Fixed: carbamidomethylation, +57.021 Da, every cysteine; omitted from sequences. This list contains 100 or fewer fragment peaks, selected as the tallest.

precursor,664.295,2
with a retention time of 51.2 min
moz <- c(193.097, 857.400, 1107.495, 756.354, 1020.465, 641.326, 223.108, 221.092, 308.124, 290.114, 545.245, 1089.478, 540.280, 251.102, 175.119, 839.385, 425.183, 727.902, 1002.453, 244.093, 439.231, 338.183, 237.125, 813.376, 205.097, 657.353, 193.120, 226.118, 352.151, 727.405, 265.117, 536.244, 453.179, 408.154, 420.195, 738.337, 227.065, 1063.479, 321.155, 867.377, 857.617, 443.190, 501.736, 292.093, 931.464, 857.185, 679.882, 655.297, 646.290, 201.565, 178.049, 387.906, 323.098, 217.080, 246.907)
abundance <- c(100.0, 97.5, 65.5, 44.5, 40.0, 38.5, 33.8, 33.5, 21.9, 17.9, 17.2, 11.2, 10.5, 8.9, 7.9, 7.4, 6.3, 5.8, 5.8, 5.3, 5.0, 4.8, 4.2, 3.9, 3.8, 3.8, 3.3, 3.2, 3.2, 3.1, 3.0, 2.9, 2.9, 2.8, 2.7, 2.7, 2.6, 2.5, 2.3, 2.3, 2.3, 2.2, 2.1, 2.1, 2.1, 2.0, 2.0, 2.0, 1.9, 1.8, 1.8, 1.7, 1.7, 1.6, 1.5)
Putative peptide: GYSYTN[Deamidated]TTTYR - almost certain, 99%
Modifications: deamidation on N6
Calculated mass: 1326.5728 Da
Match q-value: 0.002
Protein match: Uncharacterized protein (RvY_12594-1, A0A1D1VK14)
Protein's organism: Ramazzottius varieornatus
Observed mass: 1326.575 Da
Labelled peaks: 175.119 [y1] | 193.097 [a2] | 217.080 [int TN[Deamidated]] | 221.092 [b2] | 223.108 [int YS-CO] | 237.125 [int YT-CO] | 251.102 [int YS] | 265.117 [int YT] | 290.114 [b3-H2O] | 308.124 [b3] | 321.155 [y2-NH3] | 338.183 [y2] | 352.151 [int SYT] | 420.195 [y7-H2O++] | 439.231 [y3] | 453.179 [b4-H2O] | 501.736 [y8-H2O++] | 540.280 [y4] | 545.245 [y9-H2O++] | 641.326 [y5] | 738.337 [y6-H2O] | 756.354 [y6] | 839.385 [y7-H2O] | 857.400 [y7] | 1002.453 [y8-H2O] | 1020.465 [y8] | 1089.478 [y9-H2O] | 1107.495 [y9]

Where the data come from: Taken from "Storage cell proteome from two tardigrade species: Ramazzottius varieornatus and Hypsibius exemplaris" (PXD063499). Organisms in this study: Ramazzottius varieornatus and Hypsibius exemplaris. Storage cells from 100 starved adults per replicate isolated in HBSS, filtered (35 µm), processed with iST kit (lysis, trypsin digestion); nanoLC C18 120 min gradient, Orbitrap Exploris 480 with FAIMS (CV -45/-60), DDA HCD. The sample was digested using trypsin. Spectra were acquired by HCD fragmentation; the instrument was Orbitrap Exploris 480.